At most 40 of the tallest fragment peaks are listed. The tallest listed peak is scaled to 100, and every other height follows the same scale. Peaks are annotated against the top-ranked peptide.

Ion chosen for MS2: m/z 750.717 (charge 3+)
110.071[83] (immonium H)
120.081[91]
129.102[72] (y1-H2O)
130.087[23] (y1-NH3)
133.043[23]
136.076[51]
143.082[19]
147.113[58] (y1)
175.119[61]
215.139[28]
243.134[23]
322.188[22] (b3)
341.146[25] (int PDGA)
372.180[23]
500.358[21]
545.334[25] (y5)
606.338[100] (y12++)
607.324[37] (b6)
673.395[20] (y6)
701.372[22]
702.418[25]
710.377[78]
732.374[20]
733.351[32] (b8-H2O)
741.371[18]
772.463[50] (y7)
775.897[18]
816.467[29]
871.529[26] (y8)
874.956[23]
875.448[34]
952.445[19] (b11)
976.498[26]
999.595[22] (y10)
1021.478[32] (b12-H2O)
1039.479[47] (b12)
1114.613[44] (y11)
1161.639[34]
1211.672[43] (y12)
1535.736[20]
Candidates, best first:
1. ALHEGVGSGSGSPDGAVVQGLVEK (0.90)
Mods: none
Chemical formula: C95H156N28O35
Theoretical neutral mass: 2249.1288 Da
Share of listed intensity explained: 53%
Backbone bonds with an ion: 11 of 23
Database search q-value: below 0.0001
Organism: Homo sapiens

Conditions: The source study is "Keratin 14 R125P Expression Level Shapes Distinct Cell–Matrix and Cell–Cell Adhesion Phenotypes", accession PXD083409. Sample from Homo sapiens. Recorded for this sample: material: integrin adhesion complexes from keratinocytes; time: 72 h culture; extract: DTBP-crosslinked integrin adhesion complex isolation, in-gel trypsin digestion. Digest: trypsin. Spectra from Q Exactive HF.